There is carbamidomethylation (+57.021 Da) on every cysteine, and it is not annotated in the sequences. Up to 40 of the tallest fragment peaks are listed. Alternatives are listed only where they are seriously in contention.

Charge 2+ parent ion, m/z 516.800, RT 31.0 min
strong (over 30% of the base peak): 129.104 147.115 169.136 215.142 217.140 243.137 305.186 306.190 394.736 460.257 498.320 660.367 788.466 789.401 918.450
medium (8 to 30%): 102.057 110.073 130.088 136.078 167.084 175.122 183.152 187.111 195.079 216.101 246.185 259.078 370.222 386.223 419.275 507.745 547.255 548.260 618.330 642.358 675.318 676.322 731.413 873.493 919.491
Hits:
1) LMKGDEIVK [high]
Theoretical neutral mass: 1031.5685 Da; Intensity explained: 41%; Bond coverage: 5 of 8; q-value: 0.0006; From protein: Arginine--tRNA ligase (argS, A0A2X0RJB0); Organism: Brochothrix thermosphacta; Residues the ladder does not order: G4-I7
Assignments: immonium E (102.057) | y1-18 (129.104) | y1-17 (130.088) | y1 (147.115) | a2 (217.140) | y2 (246.185) | y7-17^2 (386.223) | y7^2 (394.736) | y8^2 (460.257) | y6-18 (642.358) | y6 (660.367) | y7 (788.466)

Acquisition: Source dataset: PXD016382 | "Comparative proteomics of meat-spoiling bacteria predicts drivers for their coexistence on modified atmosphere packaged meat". Proteolysis was carried out with trypsin. MS/MS on Q Exactive HF-X, fragmentation by HCD.